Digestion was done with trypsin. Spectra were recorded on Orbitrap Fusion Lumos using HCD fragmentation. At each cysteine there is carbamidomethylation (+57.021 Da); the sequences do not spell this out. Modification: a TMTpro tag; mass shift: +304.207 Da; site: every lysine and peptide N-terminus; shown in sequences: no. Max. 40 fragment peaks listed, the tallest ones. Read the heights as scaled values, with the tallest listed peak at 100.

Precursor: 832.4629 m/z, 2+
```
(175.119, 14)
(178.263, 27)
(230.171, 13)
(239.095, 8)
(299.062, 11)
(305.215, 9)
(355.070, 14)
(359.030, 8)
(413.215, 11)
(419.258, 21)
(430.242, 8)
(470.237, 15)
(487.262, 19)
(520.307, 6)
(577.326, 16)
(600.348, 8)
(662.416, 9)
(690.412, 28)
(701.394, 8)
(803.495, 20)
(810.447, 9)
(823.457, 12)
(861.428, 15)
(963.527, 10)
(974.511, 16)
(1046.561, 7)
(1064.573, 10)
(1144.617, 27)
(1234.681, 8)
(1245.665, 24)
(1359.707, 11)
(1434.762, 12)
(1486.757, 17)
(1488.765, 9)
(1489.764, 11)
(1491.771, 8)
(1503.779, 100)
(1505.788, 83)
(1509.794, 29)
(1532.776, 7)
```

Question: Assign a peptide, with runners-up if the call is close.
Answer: NTGIICTIGPASR 0.99

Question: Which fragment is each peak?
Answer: 175.119 [y1] | 305.215 [tag ion] | 413.215 [y4-NH3] | 419.258 [b1] | 430.242 [y4] | 470.237 [y5-NH3] | 487.262 [y5] | 520.307 [b2] | 577.326 [b3] | 600.348 [y6] | 662.416 [a4] | 690.412 [b4] | 701.394 [y7] | 803.495 [b5] | 823.457 [precursor-H2O²⁺] | 861.428 [y8] | 963.527 [b6] | 974.511 [y9] | 1046.561 [b7-H2O] | 1064.573 [b7] | 1144.617 [y11] | 1234.681 [b9] | 1245.665 [y12]